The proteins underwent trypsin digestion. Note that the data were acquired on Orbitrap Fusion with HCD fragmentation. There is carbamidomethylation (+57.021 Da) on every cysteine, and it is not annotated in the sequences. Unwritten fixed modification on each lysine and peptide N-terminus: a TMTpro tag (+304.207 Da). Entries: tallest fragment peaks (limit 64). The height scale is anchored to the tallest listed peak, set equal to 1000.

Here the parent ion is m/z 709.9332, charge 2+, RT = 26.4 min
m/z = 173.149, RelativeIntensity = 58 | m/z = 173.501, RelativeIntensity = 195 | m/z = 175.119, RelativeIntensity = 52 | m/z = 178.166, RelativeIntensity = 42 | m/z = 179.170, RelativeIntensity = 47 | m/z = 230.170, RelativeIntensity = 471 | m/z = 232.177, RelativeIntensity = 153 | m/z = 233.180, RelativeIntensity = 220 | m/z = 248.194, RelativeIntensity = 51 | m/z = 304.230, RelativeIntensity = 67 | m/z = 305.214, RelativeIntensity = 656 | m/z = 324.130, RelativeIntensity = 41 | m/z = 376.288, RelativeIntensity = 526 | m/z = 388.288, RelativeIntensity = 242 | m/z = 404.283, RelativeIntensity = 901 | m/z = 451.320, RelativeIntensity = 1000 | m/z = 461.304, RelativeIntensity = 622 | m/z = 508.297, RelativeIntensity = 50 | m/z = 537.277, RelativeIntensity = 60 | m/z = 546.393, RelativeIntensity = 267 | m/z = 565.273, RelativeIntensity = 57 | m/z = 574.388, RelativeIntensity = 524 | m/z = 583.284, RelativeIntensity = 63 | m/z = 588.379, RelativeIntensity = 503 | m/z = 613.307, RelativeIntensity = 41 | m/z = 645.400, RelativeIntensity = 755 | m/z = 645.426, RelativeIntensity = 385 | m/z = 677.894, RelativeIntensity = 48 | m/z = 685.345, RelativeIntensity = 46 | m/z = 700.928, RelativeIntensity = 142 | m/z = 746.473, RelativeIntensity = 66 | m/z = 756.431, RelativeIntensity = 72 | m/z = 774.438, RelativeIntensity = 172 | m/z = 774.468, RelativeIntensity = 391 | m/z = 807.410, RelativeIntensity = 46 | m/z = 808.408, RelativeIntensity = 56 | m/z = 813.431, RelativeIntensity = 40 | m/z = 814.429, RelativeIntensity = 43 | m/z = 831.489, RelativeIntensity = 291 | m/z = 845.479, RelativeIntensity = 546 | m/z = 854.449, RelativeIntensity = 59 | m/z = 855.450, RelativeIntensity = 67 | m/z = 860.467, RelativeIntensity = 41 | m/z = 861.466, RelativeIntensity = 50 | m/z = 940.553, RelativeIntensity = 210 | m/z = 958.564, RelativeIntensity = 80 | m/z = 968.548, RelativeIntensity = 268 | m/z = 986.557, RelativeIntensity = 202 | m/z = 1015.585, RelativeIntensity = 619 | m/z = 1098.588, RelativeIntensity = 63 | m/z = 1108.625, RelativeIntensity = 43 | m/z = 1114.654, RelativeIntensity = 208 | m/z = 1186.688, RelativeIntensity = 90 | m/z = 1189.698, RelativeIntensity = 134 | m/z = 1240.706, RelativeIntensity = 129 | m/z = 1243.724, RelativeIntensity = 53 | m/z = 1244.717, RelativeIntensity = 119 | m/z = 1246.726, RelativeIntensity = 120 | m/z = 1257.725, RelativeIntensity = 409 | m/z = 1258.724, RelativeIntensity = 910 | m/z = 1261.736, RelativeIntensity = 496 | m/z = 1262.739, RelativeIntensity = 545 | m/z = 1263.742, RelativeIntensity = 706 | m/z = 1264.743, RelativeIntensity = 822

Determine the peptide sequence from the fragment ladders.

The precursor at m/z 709.9332 with charge 2+ has a neutral mass of 1417.852 Da.

From a start of water plus a proton (19.018), the y ions read from the C-terminal end:
y1 451.320: +432.302 = K(+304.21)
y2 588.379: +137.059 = H
y3 645.400: +57.021 = G
y4 774.438: +129.038 = E
y5 845.479: +71.041 = A
y6 958.564: +113.085 = L/I
y7 1015.585: +57.021 = G
Remaining mass between the last y ion and MH+: 403.27 = V with the terminal +304.21

From the N-terminus, the b series, with one proton (1.007) as its origin:
b1 404.283: +403.276 = V with the terminal +304.21
b2 461.304: +57.021 = G
b3 574.388: +113.084 = L/I
b4 645.426: +71.038 = A
b5 774.468: +129.042 = E
b6 831.489: +57.021 = G
b7 968.548: +137.059 = H
Delta mass, final b ion to full peptide (MH+ minus water): 432.30 = K(+304.21)

The spectrum is assigned to VGIAEGHK, calculated mass 1417.854 Da. The mass differences alone cannot distinguish L from I.

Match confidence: 0.99
Marked peaks:
451.320  y1
588.379  y2
645.400  y3
774.438  y4
845.479  y5
958.564  y6
1015.585  y7
508.297  y7^2
404.283  b1
461.304  b2
574.388  b3
645.426  b4
774.468  b5
831.489  b6
968.548  b7
756.431  y4-H2O
940.553  y6-H2O
376.288  a1
546.393  a3
746.473  a5
700.928  prec-H2O^2
324.130  internal EGH
305.214  whole tag